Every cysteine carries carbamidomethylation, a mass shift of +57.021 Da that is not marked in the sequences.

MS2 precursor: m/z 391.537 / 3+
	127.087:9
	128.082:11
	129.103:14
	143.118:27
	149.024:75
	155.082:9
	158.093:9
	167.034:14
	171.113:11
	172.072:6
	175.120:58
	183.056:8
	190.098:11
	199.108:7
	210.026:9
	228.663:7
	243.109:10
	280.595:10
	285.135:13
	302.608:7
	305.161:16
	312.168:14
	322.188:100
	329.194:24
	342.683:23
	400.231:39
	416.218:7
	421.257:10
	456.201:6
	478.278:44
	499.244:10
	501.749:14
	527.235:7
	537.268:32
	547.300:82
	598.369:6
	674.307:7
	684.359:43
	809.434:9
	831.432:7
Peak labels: 127.087 internal-PG-CO; 143.118 a2; 155.082 internal-PG; 158.093 y1-NH3; 171.113 b2; 172.072 internal-GN; 175.120 y1; 243.109 internal-AGN; 285.135 internal-FH; 312.168 y3-NH3; 329.194 y3; 342.683 y6²⁺; 400.231 y4; 416.218 y7²⁺; 456.201 internal-GNFH; 501.749 y9²⁺; 537.268 y10²⁺; 547.300 y5; 684.359 y6; 831.432 y7
Peptide candidates:
  VAGNFHFAPGR (confidence 99%)
Calculated monoisotopic mass: 1171.5887 Da
Share of listed intensity explained: 54%
Bond coverage: 8 of 10
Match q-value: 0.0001
Organism: Chlamydomonas reinhardtii
Neutral mass: 1171.589 Da
Order not shown by the fragments: G3-N4, P9-G10

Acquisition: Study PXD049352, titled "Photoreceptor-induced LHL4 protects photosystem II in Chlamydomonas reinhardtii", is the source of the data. organism=Chlamydomonas reinhardtii. Cleavage enzyme: trypsin. MS/MS acquired on Orbitrap Exploris 480.